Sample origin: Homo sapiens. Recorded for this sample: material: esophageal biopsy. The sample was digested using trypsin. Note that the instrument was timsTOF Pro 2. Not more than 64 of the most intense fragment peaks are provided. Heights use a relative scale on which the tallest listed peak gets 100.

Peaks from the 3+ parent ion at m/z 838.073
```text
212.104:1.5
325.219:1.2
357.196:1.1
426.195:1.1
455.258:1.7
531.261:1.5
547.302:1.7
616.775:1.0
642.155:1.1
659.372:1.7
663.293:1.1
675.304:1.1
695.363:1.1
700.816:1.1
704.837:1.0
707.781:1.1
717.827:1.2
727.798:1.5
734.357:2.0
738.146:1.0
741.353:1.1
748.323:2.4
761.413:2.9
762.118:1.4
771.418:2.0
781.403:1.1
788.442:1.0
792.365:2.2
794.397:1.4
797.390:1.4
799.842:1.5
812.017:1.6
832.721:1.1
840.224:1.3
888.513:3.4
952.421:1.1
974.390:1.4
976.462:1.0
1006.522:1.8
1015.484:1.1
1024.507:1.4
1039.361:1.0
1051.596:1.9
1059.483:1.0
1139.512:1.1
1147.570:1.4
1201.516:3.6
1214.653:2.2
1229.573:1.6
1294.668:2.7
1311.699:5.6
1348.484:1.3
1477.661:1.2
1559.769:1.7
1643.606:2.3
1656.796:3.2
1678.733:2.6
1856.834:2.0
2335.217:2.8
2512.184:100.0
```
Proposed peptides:
- [-17.0265]-QSPASPERDYSPYYKTIEELR, 90%
Modifications: cyclisation to pyroglutamate on the N-terminus
Calculated mass: 2511.1918 Da
Share of listed intensity explained: 11%
Bond coverage: 6 of 20
Observed mass: 2511.197 Da
Stretches of unproven order: Q1-D9, Y10-S11, K15-T16, I17-R21
Peak labels: 659.37 y5, 781.40 y12++, 888.51 y7, 1051.60 y8, 1201.52 b11, 1214.65 y9, 1294.67 y10-NH3, 1311.70 y10